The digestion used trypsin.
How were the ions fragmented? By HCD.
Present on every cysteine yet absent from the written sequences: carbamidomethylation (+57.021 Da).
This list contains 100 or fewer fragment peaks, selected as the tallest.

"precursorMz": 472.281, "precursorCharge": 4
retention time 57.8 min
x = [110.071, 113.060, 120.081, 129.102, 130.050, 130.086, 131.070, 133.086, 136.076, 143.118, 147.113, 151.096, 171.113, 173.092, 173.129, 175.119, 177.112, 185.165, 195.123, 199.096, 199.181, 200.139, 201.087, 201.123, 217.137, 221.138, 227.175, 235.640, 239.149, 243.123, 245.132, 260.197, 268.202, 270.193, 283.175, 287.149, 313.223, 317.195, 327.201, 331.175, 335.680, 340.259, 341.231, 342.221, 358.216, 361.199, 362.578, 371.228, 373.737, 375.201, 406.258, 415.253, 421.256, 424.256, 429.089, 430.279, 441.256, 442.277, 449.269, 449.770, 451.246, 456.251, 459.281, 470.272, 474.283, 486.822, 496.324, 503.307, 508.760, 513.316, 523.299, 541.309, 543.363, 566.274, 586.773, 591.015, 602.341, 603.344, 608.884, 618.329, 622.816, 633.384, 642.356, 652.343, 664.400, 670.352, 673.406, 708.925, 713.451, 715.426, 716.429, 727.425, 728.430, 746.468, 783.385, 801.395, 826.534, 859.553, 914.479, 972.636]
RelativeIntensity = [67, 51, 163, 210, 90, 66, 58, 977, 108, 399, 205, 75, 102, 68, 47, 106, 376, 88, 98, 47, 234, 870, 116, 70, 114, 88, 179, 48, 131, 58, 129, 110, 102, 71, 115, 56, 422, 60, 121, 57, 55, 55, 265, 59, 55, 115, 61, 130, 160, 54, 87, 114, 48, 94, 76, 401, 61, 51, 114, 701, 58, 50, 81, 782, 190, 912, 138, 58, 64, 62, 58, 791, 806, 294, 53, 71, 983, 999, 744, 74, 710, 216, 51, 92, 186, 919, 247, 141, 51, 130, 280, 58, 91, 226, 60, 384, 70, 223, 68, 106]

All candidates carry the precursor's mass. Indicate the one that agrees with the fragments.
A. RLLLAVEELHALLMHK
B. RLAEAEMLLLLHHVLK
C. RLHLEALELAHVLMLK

B, namely RLAEAEMLLLLHHVLK. Matched b and y ions per candidate: 2 for A, 27 for B and 4 for C.

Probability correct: 99%
Assignments: immonium H at 110.071 | y1-H2O at 129.102 | y1-NH3 at 130.086 | y1 at 147.113 | internal AE-CO at 173.092 | internal LL-CO at 199.181 | internal AE at 201.087 | internal ML-CO at 217.137 | internal LL at 227.175 | b4^2 at 235.640 | internal ML at 245.132 | y2 at 260.197 | b2 at 270.193 | y5^2 at 317.195 | b6^2 at 335.680 | internal LLL at 340.259 | b3 at 341.231 | internal MLL at 358.216 | y9^3 at 362.578 | y6^2 at 373.737 | y10^3 at 406.258 | y7^2 at 430.279 | a4 at 442.277 | y11^3 at 449.269 | b4 at 470.272 | y8^2 at 486.822 | y4 at 496.324 | a5 at 513.316 | b5-H2O at 523.299 | b5 at 541.309 | y9^2 at 543.363 | y10^2 at 608.884 | y5 at 633.384 | a6 at 642.356 | b6-H2O at 652.343 | y11-H2O^2 at 664.400 | b6 at 670.352 | y11^2 at 673.406 | y12^2 at 708.925 | y6 at 746.468 | b7-H2O at 783.385 | b7 at 801.395 | y7 at 859.553 | b8 at 914.479 | y8 at 972.636